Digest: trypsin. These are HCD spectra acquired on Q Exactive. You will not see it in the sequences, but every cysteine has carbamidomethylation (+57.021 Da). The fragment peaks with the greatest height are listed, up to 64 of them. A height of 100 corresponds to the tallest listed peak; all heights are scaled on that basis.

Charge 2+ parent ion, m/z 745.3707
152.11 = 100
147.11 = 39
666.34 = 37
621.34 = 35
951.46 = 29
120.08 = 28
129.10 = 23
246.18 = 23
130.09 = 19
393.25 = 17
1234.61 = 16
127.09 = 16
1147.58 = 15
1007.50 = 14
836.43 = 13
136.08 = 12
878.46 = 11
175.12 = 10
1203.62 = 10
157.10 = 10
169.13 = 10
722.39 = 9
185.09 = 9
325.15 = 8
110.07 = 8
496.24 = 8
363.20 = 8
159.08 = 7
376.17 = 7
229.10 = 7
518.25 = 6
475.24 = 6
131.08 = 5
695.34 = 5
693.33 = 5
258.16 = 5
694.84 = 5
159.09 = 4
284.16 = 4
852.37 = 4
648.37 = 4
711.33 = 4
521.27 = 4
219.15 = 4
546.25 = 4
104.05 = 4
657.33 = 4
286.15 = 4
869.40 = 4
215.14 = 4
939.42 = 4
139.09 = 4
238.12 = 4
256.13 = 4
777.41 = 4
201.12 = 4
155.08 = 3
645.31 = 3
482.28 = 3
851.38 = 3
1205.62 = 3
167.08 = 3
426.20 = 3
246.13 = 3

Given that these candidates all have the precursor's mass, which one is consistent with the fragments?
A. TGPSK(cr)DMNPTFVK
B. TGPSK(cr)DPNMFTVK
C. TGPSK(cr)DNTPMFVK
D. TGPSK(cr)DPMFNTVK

TGPSK(cr)DNTPMFVK, option C.

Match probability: 0.90
Matched peaks: 147.11: y1+ | 246.18: y2+ | 393.25: y3+ | 621.34: y5+ | 722.39: y6+ | 836.43: y7+ | 951.46: y8+ | 1147.58: y9+ | 1234.61: y10+ | 666.34: y11++ | 694.84: y12++ | 159.08: b2+ | 256.13: b3+ | 869.40: b8+ | 129.10: y1-H2O+ | 130.09: y1-NH3+ | 657.33: y11-H2O++ | 238.12: b3-H2O+ | 325.15: b4-H2O+ | 521.27: b5-H2O+ | 376.17: b7-NH3++ | 851.38: b8-H2O+ | 852.37: b8-NH3+ | 426.20: b8-H2O++ | 131.08: a2+ | 127.09: int(GP-CO) | 155.08: int(GP) | 157.10: int(PS-CO) | 167.08: int(PS-H2O) | 185.09: int(PS) | 229.10: int(PM) | 284.16: int(SK(cr)) | 475.24: int(PMFV) | 496.24: int(PSK(cr)D) | 711.33: int(PSK(cr)DNT) | 104.05: immonium M | 120.08: immonium F | 695.34: y12++ M+1